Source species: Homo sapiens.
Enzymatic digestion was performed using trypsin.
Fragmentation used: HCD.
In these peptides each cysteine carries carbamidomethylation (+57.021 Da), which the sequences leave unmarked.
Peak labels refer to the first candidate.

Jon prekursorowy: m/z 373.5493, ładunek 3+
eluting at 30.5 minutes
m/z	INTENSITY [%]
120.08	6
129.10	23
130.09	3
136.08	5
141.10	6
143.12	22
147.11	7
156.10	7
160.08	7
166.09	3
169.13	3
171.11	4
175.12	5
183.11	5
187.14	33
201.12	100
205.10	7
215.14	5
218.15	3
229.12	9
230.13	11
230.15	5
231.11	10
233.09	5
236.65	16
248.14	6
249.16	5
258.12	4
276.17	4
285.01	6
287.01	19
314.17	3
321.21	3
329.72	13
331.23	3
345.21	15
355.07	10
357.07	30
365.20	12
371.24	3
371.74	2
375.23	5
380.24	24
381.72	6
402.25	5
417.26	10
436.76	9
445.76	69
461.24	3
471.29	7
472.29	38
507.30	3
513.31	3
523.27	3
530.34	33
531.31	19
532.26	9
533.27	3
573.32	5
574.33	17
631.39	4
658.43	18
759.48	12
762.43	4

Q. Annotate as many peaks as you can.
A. 129.10 [y1-H2O] | 130.09 [y1-NH3] | 147.11 [y1] | 201.12 [a2] | 205.10 [internal MT-CO] | 229.12 [b2] | 230.15 [internal TK] | 233.09 [internal MT] | 321.21 [y5-NH3++] | 329.72 [y5++] | 371.24 [y6-H2O++] | 371.74 [y6-NH3++] | 380.24 [y6++] | 417.26 [y3] | 436.76 [y7-H2O++] | 445.76 [y7++] | 513.31 [y4-NH3] | 530.34 [y4] | 658.43 [y5] | 759.48 [y6]

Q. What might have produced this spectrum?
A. DIMTKLNRK
Confidence: 99%
Competing matches: nothing close

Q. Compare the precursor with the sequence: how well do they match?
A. The computed m/z is 373.5499; the error is therefore -1.5 ppm.

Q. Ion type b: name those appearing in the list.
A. b2.

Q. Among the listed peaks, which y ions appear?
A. y1, y3, y4, y5, y6 and y7.